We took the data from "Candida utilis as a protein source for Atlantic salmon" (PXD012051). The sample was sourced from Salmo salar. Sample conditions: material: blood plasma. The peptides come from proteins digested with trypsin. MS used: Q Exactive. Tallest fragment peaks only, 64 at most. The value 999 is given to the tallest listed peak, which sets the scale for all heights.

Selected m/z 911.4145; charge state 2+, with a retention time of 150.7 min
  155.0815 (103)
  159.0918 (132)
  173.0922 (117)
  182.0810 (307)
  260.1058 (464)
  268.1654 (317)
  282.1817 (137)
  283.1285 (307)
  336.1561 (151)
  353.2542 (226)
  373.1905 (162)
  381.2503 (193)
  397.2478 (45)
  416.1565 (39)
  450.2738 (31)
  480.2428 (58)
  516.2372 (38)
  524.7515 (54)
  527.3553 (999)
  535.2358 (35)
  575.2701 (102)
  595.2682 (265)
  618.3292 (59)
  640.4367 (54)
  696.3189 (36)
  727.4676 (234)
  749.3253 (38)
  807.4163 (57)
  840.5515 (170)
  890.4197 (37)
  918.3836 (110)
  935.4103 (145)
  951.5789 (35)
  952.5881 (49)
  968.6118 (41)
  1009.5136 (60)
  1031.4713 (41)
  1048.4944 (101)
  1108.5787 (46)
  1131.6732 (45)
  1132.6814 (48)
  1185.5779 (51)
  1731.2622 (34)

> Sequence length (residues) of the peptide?
Number of residues: 15.

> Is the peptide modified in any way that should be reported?
Yes, it has carbamidomethylation on C2.

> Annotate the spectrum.
159.0918 = imm(W), 182.0810 = y1, 260.1058 = b2, 283.1285 = y2, 336.1561 = y3-H2O, 373.1905 = b3, 416.1565 = int(NDW), 535.2358 = int(C[Carbamidomethyl]IFN), 749.3253 = b6, 918.3836 = b7-NH3, 935.4103 = b7, 1031.4713 = b8-NH3, 1048.4944 = b8

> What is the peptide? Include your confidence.
VC[Carbamidomethyl]IFNDWLTSTMATY
Chance of being right: 99%

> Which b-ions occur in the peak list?
b2, b3, b6, b7 and b8.

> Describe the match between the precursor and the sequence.
We calculate m/z 911.4129, so the error is +1.7 ppm.

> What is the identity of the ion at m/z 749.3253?
The peak at m/z 749.3253 is b6: the first 6 residues (VCIFND), charge 1+.

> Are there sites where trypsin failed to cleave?
Zero missed sites.